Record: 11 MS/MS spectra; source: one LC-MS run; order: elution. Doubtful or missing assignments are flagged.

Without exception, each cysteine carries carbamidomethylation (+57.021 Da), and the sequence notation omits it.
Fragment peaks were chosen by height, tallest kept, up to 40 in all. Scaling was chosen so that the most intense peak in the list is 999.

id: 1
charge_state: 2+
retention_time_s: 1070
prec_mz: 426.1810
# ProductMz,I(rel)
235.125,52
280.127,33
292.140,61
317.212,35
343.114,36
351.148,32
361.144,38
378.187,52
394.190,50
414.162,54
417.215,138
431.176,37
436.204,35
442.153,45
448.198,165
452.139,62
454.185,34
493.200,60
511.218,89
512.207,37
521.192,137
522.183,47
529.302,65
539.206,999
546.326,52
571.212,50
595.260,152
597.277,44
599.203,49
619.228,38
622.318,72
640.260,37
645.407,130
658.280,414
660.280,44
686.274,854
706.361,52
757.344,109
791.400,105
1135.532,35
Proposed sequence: no peptide assigned
Precursor neutral mass: 850.347 Da

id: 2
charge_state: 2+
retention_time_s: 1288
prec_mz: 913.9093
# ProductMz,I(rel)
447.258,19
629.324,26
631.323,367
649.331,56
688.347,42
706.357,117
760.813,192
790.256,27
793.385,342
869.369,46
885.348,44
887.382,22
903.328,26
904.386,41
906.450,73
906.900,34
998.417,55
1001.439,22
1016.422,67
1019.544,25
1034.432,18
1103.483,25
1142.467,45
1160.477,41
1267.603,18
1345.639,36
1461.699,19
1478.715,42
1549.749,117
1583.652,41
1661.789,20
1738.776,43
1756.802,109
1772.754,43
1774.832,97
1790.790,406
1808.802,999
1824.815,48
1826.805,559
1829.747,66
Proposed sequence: not identified
Precursor neutral mass: 1825.804 Da

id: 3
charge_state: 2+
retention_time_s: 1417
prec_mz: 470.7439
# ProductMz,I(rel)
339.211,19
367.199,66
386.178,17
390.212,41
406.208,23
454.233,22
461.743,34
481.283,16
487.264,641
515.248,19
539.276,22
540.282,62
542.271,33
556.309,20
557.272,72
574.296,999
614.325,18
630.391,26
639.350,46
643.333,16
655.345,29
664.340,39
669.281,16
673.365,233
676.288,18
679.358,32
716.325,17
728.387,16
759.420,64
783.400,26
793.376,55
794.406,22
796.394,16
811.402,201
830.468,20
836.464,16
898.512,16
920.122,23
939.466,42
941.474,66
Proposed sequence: no reliable match
Precursor neutral mass: 939.473 Da

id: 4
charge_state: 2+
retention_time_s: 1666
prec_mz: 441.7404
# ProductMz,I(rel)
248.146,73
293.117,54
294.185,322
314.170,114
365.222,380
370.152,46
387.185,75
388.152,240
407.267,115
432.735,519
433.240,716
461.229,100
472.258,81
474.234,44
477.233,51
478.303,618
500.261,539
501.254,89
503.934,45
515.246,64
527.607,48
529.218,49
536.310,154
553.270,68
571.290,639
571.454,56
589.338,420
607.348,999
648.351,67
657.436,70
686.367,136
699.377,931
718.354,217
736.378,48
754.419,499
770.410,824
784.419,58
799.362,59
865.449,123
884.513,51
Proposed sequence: QFELAFK
Probability: 98%
Not ruled out: none in contention
Modifications: none; Bonds covered: 6 of 6; Precursor neutral mass: 881.466 Da
Matched peaks: a2 at 248.15, y2 at 294.19, y3 at 365.22, b3-NH3 at 388.15, precursor-H2O++ at 432.74, y4 at 478.30, b4-H2O at 500.26, b5-H2O at 571.29, y5-H2O at 589.34, y5 at 607.35, b6-H2O at 718.35, b6 at 736.38, y6 at 754.42

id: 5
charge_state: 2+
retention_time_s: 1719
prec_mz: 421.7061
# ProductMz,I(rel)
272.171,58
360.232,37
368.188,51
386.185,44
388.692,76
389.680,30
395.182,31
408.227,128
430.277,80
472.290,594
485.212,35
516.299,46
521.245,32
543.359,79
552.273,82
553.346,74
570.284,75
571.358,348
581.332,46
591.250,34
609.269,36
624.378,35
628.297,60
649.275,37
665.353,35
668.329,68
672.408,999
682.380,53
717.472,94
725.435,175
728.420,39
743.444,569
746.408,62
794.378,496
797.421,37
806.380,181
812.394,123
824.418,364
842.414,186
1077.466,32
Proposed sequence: no confident match
Precursor neutral mass: 841.398 Da

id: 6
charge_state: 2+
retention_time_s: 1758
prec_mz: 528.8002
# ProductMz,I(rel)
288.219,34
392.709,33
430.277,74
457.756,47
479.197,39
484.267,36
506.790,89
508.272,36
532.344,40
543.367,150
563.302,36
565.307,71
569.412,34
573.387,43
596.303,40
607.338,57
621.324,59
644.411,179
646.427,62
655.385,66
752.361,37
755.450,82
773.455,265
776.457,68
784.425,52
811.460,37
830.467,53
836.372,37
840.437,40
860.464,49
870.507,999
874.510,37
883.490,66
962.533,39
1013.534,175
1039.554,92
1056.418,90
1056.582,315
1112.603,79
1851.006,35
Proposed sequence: WPETIAALR
Probability: 98%
Not ruled out: none in contention
Modifications: none; Bonds covered: 5 of 8; Precursor neutral mass: 1055.586 Da
Matched peaks: y4 at 430.28, y5 at 543.37, y6 at 644.41, y7-H2O at 755.45, y7 at 773.46, y8 at 870.51, precursor at 1056.58

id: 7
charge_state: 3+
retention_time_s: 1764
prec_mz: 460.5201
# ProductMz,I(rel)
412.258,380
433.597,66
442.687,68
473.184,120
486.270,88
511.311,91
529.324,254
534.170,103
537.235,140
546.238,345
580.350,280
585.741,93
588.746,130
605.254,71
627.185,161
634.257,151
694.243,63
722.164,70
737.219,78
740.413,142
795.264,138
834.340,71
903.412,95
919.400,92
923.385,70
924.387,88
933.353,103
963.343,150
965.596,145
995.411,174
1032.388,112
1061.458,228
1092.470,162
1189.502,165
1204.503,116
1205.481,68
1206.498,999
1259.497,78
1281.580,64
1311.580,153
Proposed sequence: unassigned
Precursor neutral mass: 1378.538 Da

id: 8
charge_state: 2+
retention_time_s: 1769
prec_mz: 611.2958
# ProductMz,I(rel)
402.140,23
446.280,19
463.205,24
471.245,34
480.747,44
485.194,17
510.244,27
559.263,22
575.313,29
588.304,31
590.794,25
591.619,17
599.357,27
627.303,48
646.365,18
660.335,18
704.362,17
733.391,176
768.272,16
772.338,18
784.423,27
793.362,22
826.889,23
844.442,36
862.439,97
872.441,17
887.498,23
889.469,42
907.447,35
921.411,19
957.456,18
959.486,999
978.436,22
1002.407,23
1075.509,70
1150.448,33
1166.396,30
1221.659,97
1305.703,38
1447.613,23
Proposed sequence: none found
Precursor neutral mass: 1220.577 Da

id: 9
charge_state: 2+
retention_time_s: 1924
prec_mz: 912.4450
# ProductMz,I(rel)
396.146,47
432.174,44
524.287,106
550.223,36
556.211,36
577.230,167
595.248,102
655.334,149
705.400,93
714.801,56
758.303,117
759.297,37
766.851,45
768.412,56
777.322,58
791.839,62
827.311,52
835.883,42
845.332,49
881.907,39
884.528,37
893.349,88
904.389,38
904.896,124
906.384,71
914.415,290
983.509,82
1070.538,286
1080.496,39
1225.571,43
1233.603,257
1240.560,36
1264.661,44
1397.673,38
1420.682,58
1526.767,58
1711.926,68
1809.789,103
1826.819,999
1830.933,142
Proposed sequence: no peptide assigned
Precursor neutral mass: 1822.875 Da

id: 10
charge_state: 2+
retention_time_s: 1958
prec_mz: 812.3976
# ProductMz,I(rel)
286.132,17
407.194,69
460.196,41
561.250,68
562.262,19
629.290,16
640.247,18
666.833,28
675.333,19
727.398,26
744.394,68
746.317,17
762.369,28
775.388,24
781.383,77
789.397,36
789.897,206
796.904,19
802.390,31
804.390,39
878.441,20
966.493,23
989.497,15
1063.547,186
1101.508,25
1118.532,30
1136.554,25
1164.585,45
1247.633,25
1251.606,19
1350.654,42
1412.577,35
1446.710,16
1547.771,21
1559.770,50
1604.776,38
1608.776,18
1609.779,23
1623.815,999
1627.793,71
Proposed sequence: SWWTPSVSAQFAEK
Probability: 85%
Not ruled out: none in contention
Modifications: none; Bonds covered: 4 of 13; Precursor neutral mass: 1622.781 Da
Matched peaks: b3 at 460.20, b4 at 561.25, y12-H2O++ at 666.83, y6-H2O at 675.33, y7-H2O at 762.37, y9 at 966.49, y10 at 1063.55, y11 at 1164.59, y12 at 1350.65

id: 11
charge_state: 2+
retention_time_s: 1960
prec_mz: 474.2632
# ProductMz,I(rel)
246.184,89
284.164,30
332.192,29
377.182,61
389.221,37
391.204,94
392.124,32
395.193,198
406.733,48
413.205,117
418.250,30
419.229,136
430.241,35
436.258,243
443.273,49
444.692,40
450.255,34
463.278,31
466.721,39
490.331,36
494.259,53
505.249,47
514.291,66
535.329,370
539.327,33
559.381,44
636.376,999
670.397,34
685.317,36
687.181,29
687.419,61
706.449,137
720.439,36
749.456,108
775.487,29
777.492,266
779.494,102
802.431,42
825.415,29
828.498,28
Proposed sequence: unidentified
Precursor neutral mass: 946.512 Da

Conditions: Biological source: Phytophthora nicotianae. Conditions of this sample: material: zoospore flagella membrane fraction; time: zoospore stage; medium: V8 liquid medium, then 2% water agar for 7 days, zoospores released in water; extract: membrane-enriched (Mem-PER), SDS-PAGE gel band in-gel tryptic digest. Proteolytic enzyme: trypsin. Source instrument: timsTOF Pro.